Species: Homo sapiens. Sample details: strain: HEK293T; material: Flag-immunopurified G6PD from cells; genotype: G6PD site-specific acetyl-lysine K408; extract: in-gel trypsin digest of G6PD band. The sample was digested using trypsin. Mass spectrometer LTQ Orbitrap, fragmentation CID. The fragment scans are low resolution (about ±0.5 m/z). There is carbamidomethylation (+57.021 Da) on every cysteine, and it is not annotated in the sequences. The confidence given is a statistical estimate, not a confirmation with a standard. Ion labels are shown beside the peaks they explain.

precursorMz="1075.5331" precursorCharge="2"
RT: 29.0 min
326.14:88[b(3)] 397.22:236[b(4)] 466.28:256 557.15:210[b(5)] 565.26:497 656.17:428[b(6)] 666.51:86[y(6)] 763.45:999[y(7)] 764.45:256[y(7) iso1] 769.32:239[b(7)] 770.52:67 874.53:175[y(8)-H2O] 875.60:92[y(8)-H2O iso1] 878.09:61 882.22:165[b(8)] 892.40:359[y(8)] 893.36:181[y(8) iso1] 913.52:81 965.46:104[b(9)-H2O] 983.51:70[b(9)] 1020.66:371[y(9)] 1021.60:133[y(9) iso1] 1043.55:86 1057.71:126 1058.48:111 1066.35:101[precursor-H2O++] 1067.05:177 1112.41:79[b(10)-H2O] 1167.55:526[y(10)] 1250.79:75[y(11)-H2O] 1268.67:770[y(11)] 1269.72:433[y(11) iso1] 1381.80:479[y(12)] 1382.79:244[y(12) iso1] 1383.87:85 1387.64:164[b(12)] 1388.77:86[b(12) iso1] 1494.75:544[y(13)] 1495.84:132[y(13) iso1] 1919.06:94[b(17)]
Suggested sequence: DN[Ammonia-loss]IACVILTFKEPFGTEGR
Posterior probability: 70%
Alternatives: none of these (prob. 30%)
Measured neutral mass: 2149.052 Da